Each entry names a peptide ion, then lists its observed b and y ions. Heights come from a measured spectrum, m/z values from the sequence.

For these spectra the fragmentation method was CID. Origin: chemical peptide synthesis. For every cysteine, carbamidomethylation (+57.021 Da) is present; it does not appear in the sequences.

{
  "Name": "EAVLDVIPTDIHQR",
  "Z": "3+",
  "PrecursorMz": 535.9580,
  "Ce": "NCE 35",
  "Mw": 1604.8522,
  "peaks": [[201.087, 2, "b2"], [277.164, 1, "y4^2"], [300.155, 3, "b3"], [303.178, 1, "y2"], [385.201, 2, "y6^2"], [413.239, 2, "b4"], [433.728, 93, "y7^2"], [440.236, 1, "y3"], [490.270, 72, "y8^2"], [539.804, 3, "y9^2"], [553.320, 1, "y4"], [597.317, 100, "y10^2"], [627.335, 1, "b6"], [653.859, 35, "y11^2"], [668.347, 1, "y5"], [703.394, 12, "y12^2"], [769.395, 1, "y6"], [866.448, 7, "y7"]]
}

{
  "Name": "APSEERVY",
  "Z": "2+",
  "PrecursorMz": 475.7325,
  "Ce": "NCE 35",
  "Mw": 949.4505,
  "peaks": [[169.097, 7, "b2"], [182.081, 8, "y1"], [256.129, 3, "b3"], [281.150, 2, "y2"], [335.661, 2, "b6^2"], [385.172, 12, "b4"], [391.688, 9, "y6^2"], [437.251, 21, "y3"], [440.214, 100, "y7^2"], [514.214, 2, "b5"], [566.293, 16, "y4"], [670.315, 3, "b6"], [695.336, 8, "y5"], [769.384, 9, "b7"], [782.368, 33, "y6"], [879.421, 1, "y7"]]
}

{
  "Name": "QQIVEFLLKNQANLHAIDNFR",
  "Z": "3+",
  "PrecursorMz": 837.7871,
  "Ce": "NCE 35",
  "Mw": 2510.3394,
  "peaks": [[370.208, 8, "b3"], [436.230, 100, "y3"], [469.277, 4, "b4"], [493.264, 4, "y8^2"], [550.329, 8, "b9^2"], [551.257, 24, "y4"], [585.804, 14, "y10^2"], [598.320, 6, "b5"], [607.351, 6, "b10^2"], [649.834, 8, "y11^2"], [664.341, 44, "y5"], [671.380, 6, "b11^2"], [706.898, 94, "b12^2"], [735.378, 72, "y6"], [745.388, 14, "b6"], [763.920, 24, "b13^2"], [770.903, 50, "y13^2"], [820.462, 96, "b14^2"], [827.445, 38, "y14^2"], [858.472, 8, "b7"], [872.437, 78, "y7"], [883.987, 42, "y15^2"], [888.991, 42, "b15^2"], [924.510, 54, "b16^2"], [957.521, 88, "y16^2"], [971.556, 12, "b8"], [981.052, 12, "b17^2"], [985.521, 18, "y8"], [1022.042, 96, "y17^2"], [1038.565, 46, "b18^2"], [1071.576, 88, "y18^2"], [1099.651, 34, "b9"], [1128.118, 84, "y19^2"], [1169.121, 14, "b20^2"], [1170.601, 12, "y10"], [1192.148, 8, "y20^2"], [1213.694, 12, "b10"], [1298.660, 8, "y11"], [1412.703, 4, "y12"], [1639.917, 2, "b14"]]
}

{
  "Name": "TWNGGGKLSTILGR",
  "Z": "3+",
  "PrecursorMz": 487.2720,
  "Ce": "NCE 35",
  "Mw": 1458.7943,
  "peaks": [[232.140, 4, "y2"], [288.134, 36, "b2"], [323.698, 2, "y6^2"], [345.224, 10, "y3"], [402.177, 2, "b3"], [407.714, 1, "b8^2"], [444.287, 2, "y8^2"], [451.230, 2, "b9^2"], [458.309, 6, "y4"], [459.199, 4, "b4"], [472.798, 5, "y9^2"], [501.754, 6, "b10^2"], [529.819, 21, "y11^2"], [558.296, 3, "b11^2"], [559.356, 6, "y5"], [573.242, 1, "b6"], [586.841, 100, "y12^2"], [614.838, 4, "b12^2"], [646.388, 4, "y6"], [679.881, 4, "y13^2"], [701.337, 1, "b7"], [759.472, 1, "y7"], [814.421, 1, "b8"]]
}

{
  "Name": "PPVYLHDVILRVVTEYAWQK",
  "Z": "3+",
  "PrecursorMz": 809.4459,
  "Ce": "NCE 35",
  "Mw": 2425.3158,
  "peaks": [[275.171, 5, "y2"], [294.181, 6, "b3"], [354.197, 2, "b6^2"], [411.711, 3, "b7^2"], [412.701, 2, "y6^2"], [457.245, 10, "b4"], [461.251, 11, "y3"], [463.224, 2, "y7^2"], [512.759, 2, "y8^2"], [532.288, 8, "y4"], [562.293, 2, "y9^2"], [570.329, 9, "b5"], [574.329, 3, "b10^2"], [640.343, 4, "y10^2"], [652.380, 7, "b11^2"], [695.351, 19, "y5"], [696.885, 16, "y11^2"], [701.914, 6, "b12^2"], [707.388, 11, "b6"], [751.448, 19, "b13^2"], [753.427, 11, "y12^2"], [801.972, 12, "b14^2"], [802.962, 32, "y13^2"], [822.414, 37, "b7"], [824.394, 9, "y6"], [860.475, 17, "y14^2"], [866.493, 46, "b15^2"], [921.483, 7, "b8"], [925.441, 12, "y7"], [929.005, 48, "y15^2"], [948.025, 36, "b16^2"], [983.543, 100, "b17^2"], [985.547, 33, "y16^2"], [1024.510, 6, "y8"], [1034.567, 5, "b9"], [1067.078, 66, "y17^2"], [1076.583, 88, "b18^2"], [1116.612, 34, "y18^2"], [1123.578, 5, "y9"], [1140.612, 47, "b19^2"], [1147.651, 3, "b10"], [1165.139, 37, "y19^2"], [1279.679, 2, "y10"], [1303.752, 2, "b11"], [1402.821, 1, "b12"], [1501.889, 2, "b13"], [1602.937, 1, "b14"], [1604.916, 1, "y13"]]
}

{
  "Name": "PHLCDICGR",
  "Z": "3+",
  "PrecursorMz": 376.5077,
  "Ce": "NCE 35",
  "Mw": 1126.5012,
  "peaks": [[175.119, 2, "y1"], [196.589, 7, "y3^2"], [232.140, 16, "y2"], [235.119, 3, "b2"], [253.131, 6, "y4^2"], [254.620, 4, "b4^2"], [310.645, 3, "y5^2"], [312.134, 19, "b5^2"], [348.203, 2, "b3"], [368.676, 46, "b6^2"], [390.660, 4, "y6^2"], [392.171, 100, "y3"], [447.202, 3, "y7^2"], [448.691, 10, "b7^2"], [477.202, 1, "b8^2"], [505.255, 6, "y4"], [508.234, 4, "b4"], [620.282, 3, "y5"], [623.261, 35, "b5"], [736.345, 5, "b6"]]
}

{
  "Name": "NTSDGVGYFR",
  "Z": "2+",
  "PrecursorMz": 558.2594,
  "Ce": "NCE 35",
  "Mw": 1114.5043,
  "peaks": [[175.119, 2, "y1"], [216.098, 26, "b2"], [303.130, 2, "b3"], [322.187, 17, "y2"], [418.157, 10, "b4"], [450.714, 3, "y8^2"], [475.178, 3, "b5"], [485.251, 11, "y3"], [501.238, 12, "y9^2"], [542.272, 79, "y4"], [574.247, 15, "b6"], [631.268, 3, "b7"], [641.341, 7, "y5"], [698.362, 25, "y6"], [794.332, 6, "b8"], [813.389, 30, "y7"], [900.421, 100, "y8"], [941.400, 2, "b9"]]
}

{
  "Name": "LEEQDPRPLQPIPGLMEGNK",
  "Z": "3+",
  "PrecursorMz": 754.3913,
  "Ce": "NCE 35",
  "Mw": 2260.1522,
  "peaks": [[243.134, 4, "b2"], [372.177, 4, "b3"], [423.213, 14, "y8^2"], [500.235, 3, "b4"], [528.281, 9, "y10^2"], [539.780, 2, "b9^2"], [578.260, 2, "y5"], [592.311, 9, "y11^2"], [603.809, 31, "b10^2"], [615.262, 27, "b5"], [652.336, 16, "b11^2"], [691.344, 3, "y6"], [697.379, 4, "y13^2"], [708.878, 51, "b12^2"], [712.315, 3, "b6"], [775.430, 3, "y14^2"], [823.956, 71, "y15^2"], [842.457, 2, "b15^2"], [845.419, 100, "y8"], [868.416, 5, "b7"], [881.469, 17, "y16^2"], [945.499, 15, "y17^2"], [958.503, 2, "y9"], [965.469, 3, "b8"], [972.498, 1, "b17^2"], [1001.009, 7, "b18^2"], [1010.020, 51, "y18^2"], [1055.555, 28, "y10"], [1058.031, 3, "b19^2"], [1074.541, 3, "y19^2"], [1078.553, 3, "b9"], [1206.611, 14, "b10"], [1416.748, 4, "b12"]]
}